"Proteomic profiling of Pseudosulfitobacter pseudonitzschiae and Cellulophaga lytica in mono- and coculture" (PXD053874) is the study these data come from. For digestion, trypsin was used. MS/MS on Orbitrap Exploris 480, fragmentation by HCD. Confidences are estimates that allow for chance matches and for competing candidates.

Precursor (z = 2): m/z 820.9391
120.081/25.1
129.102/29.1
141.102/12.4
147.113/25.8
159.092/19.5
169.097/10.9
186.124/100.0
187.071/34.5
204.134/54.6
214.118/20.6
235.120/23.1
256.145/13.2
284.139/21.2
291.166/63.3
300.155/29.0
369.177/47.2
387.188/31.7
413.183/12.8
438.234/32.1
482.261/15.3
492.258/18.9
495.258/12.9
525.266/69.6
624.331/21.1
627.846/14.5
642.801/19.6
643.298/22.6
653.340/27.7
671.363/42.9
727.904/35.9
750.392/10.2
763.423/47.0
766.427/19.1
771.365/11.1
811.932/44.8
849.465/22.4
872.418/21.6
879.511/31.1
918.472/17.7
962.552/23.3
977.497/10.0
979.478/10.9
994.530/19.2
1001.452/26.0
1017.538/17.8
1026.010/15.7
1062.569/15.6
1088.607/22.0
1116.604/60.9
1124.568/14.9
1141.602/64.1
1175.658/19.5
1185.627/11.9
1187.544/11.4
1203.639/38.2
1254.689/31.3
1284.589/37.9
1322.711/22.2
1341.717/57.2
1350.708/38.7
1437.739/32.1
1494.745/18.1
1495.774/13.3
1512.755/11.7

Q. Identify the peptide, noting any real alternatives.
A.
* DALSIFDRVVSFSGK [firm, 99%]

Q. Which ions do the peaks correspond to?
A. [(120.081, "imm F"), (129.102, "y1-H2O"), (147.113, "y1"), (186.124, "y2-H2O"), (187.071, "b2"), (204.134, "y2"), (291.166, "y3"), (300.155, "b3"), (369.177, "b4-H2O"), (387.188, "b4"), (438.234, "y4"), (482.261, "b5-H2O"), (525.266, "y5"), (624.331, "y6"), (627.846, "y11^2"), (671.363, "y12^2"), (727.904, "y13^2"), (763.423, "y14^2"), (811.932, "parent-H2O^2"), (879.511, "y8"), (918.472, "b8"), (977.497, "y9-NH3"), (994.530, "y9"), (1017.538, "b9"), (1088.607, "a10"), (1116.604, "b10"), (1124.568, "y10-NH3"), (1141.602, "y10"), (1185.627, "b11-H2O"), (1203.639, "b11"), (1254.689, "y11"), (1322.711, "a12"), (1341.717, "y12"), (1350.708, "b12"), (1437.739, "b13")]

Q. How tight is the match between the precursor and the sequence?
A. Theoretical m/z = 820.9358, thus error = +4.1 ppm.

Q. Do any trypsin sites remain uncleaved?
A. missed=1; after R8.